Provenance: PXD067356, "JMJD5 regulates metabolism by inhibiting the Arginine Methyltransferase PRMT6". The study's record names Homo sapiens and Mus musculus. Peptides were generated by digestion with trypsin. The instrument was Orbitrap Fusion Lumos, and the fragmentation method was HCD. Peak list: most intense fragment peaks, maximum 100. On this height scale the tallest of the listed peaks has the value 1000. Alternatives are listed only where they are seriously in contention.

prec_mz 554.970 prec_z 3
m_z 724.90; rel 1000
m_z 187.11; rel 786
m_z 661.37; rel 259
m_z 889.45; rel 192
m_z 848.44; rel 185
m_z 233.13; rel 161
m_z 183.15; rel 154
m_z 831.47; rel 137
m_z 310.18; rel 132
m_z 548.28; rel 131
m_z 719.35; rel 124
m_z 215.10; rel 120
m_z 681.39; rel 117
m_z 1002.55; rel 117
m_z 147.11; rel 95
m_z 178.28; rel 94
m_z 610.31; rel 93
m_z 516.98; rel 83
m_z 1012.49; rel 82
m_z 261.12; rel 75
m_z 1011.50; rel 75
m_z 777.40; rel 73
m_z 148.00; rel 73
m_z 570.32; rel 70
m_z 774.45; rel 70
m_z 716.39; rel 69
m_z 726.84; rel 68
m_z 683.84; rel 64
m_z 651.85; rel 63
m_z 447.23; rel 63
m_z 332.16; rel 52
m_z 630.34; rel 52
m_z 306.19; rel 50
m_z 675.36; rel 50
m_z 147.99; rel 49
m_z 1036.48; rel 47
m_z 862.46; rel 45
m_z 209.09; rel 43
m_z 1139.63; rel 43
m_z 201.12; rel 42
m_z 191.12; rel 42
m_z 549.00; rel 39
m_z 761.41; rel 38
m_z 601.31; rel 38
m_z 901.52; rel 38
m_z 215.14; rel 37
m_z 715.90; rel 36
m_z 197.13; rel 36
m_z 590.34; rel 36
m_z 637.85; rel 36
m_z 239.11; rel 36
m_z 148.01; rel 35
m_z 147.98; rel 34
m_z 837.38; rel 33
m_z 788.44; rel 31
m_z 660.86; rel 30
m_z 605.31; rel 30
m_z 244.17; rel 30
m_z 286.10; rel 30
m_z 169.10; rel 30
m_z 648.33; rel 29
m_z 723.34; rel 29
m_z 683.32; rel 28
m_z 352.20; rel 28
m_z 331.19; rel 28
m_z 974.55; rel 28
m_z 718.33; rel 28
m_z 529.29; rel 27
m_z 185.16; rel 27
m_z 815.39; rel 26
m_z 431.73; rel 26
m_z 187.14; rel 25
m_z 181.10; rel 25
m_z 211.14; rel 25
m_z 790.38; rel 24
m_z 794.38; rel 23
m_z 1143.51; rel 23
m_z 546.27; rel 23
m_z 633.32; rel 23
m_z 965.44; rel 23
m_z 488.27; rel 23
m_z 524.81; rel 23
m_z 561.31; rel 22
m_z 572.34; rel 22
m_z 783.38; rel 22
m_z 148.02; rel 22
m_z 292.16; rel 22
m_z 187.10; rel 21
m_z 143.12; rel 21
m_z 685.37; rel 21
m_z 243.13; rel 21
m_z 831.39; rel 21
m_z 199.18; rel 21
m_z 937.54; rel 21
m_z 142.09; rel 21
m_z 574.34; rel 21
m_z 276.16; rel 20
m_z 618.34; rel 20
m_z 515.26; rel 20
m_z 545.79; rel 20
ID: DVSFRNIGIITHYK
Estimated confidence: very high
Chemical formula: C76H119N21O21
Monoisotopic mass: 1661.8889 Da
Share of listed intensity explained: 52%
Backbone bonds with an ion: 11 of 13
Organism: Homo sapiens
Residues the ladder does not order: D1-V2, F4-R5
Peak labels: 147.11 is y1, 187.11 is a2, 187.14 is int IT-CO, 197.13 is int IT-H2O, 215.10 is b2, 215.14 is int IT, 239.11 is int TH, 292.16 is y2-H2O, 310.18 is y2, 331.19 is y5++, 352.20 is int ITH, 447.23 is y3, 515.26 is int ITHY, 548.28 is y4, 605.31 is b5, 661.37 is y5, 681.39 is y11++, 715.90 is y12-H2O++, 716.39 is y12-NH3++, 719.35 is b6, 724.90 is y12++, 774.45 is y6, 831.47 is y7, 889.45 is b8